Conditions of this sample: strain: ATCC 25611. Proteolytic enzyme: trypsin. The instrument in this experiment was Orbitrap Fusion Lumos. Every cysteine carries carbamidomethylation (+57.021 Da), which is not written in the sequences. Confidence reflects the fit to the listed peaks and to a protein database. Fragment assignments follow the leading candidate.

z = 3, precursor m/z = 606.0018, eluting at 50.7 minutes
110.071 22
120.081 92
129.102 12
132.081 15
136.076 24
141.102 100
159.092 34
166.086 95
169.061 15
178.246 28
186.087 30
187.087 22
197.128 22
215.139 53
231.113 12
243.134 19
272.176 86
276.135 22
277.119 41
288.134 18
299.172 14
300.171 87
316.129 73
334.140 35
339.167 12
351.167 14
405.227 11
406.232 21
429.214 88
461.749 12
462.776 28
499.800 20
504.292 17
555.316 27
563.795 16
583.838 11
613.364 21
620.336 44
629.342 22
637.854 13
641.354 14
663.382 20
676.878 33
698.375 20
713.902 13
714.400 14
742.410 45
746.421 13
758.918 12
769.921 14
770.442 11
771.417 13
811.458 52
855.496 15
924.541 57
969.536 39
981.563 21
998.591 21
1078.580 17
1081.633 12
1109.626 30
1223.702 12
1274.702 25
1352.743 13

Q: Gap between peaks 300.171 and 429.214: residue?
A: Taking the difference yields 129.043, in agreement with glutamate (E), residue mass 129.043.

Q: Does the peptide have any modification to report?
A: No.

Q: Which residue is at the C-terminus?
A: Phenylalanine, F.

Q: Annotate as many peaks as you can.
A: y1 (166.086) | y3 (351.167) | y7 (771.417) | y10 (1078.580) | y12 (1274.702) | y12^2 (637.854) | y14^2 (758.918) | b2 (300.171) | b3 (429.214) | b11^2 (620.336) | b12 (1352.743) | b12^2 (676.878) | y2-H2O (276.135) | y2-NH3 (277.119) | y3-NH3 (334.140) | y12-NH3^2 (629.342) | a2 (272.176) | int. GQ (186.087) | int. PV (197.128) | int. EI-CO (215.139) | int. EI (243.134) | int. WE-CO (288.134) | int. LGQ (299.172) | int. WE (316.129) | int. PVHA (405.227) | int. PVHAV (504.292) | int. PVHAVH (641.354) | Imm-H (110.071) | Imm-F (120.081) | Imm-W (159.092)

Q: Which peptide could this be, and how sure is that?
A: IWEIPVHAVHGLLGQF (0.99)

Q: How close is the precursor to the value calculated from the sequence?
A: We calculate m/z 606.0017, so the error is +0.2 ppm.

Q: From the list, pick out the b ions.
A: b2, b3, b11 and b12.